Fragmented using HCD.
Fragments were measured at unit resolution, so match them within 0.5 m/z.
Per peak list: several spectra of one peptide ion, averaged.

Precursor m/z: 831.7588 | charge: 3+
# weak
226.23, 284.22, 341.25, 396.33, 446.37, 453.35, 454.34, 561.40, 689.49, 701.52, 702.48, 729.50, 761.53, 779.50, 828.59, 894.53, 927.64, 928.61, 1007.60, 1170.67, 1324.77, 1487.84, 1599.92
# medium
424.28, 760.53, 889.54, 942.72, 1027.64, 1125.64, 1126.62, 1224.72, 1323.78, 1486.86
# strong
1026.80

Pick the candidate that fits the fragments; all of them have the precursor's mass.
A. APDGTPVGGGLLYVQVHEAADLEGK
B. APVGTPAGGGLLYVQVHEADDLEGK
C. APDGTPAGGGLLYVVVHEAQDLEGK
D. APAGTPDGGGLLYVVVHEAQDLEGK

Option C, APDGTPAGGGLLYVVVHEAQDLEGK. Compare the matched b and y ions: 7 for A, 2 for B, 17 for C and 15 for D.

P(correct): 0.99
Ion assignments: 284.22 -> b3, 341.25 -> b4, 424.28 -> b5-H2O, 446.37 -> y4, 561.40 -> y5, 689.49 -> y6, 760.53 -> y7, 761.53 -> y7 isotope, 889.54 -> y8, 894.53 -> b11, 942.72 -> y18++, 1007.60 -> b12, 1026.80 -> y20++, 1125.64 -> y10, 1126.62 -> y10 isotope, 1170.67 -> b13, 1224.72 -> y11, 1323.78 -> y12, 1324.77 -> y12 isotope, 1486.86 -> y13, 1487.84 -> y13 isotope, 1599.92 -> y14